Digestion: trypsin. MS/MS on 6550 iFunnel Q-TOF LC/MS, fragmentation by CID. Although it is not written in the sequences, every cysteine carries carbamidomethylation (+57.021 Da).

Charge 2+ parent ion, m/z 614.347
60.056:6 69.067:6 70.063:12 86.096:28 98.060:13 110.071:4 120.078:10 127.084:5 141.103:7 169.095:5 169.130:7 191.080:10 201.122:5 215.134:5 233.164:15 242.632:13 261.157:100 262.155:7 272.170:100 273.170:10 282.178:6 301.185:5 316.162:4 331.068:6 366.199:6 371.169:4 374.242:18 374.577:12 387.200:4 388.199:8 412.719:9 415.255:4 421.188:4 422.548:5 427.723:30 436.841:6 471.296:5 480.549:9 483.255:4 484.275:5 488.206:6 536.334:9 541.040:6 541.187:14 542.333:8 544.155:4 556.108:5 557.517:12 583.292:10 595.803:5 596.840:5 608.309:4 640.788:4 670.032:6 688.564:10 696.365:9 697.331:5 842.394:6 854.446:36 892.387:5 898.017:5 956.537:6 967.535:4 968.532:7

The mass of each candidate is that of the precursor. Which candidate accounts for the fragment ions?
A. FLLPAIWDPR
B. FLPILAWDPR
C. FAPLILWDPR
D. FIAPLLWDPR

A.

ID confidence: 99%
Peak assignments: y2 (272.170); y3 (387.200); y7 (854.446); y7 2+ (427.723); y8 (967.535); y8 2+ (484.275); b2 (261.157); b3 (374.242); b4 (471.296); b5 (542.333); b8 (956.537); a2 (233.164); int. PA-CO (141.103); int. PA (169.095); int. LPA (282.178); imm P (70.063); imm L/I (86.096); imm F (120.078)